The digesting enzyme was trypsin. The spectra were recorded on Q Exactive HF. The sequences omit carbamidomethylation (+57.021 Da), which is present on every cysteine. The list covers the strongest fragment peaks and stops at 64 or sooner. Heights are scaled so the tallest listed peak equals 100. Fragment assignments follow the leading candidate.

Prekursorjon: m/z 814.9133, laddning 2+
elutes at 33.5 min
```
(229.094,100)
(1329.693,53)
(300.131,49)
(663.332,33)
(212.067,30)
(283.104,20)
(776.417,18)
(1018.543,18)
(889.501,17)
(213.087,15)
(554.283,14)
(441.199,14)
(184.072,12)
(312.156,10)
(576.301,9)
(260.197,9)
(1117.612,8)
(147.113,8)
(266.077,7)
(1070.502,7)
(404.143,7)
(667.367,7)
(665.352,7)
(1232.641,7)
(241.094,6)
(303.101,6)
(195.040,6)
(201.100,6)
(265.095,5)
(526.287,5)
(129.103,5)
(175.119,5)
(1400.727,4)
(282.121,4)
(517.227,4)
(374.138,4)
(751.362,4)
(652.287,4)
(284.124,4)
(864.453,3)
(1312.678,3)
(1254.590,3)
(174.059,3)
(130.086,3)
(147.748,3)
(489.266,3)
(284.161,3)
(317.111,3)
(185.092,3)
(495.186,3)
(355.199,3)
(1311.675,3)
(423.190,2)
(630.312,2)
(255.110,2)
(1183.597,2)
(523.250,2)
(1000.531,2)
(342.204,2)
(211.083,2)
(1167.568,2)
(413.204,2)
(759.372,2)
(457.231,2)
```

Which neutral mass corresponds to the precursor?
The expression (m/z − 1.00728) × 2 evaluates to 1627.812 Da.

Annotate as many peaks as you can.
y1-H2O at 129.103; y1-NH3 at 130.086; y1 at 147.113; internal PD-CO at 185.092; a2 at 201.100; b2-H2O at 211.083; b2-NH3 at 212.067; internal PD at 213.087; b2 at 229.094; y2 at 260.197; b3-H2O at 282.121; b3-NH3 at 283.104; internal APD at 284.124; b3 at 300.131; internal PDV at 312.156; internal SND at 317.111; internal VEL at 342.204; internal SSND at 404.143; internal PDVE at 441.199; internal DVEL at 457.231; y4 at 489.266; b5-NH3 at 495.186; internal PDVEL at 554.283; y5 at 576.301; y6 at 663.332; y12(2+) at 665.352; internal PDVELI at 667.367; y7 at 776.417; y8 at 889.501; y9-H2O at 1000.531; y9 at 1018.543; y10 at 1117.612; y11 at 1232.641; b12 at 1254.590; y12-H2O at 1311.675; y12-H2O M+1 at 1312.678; y12 at 1329.693; y13 at 1400.727

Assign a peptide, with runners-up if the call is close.
1) NNAPDVELISSNDIK: high

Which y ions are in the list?
y1, y2, y4, y5, y6, y7, y8, y9, y10, y11, y12 and y13.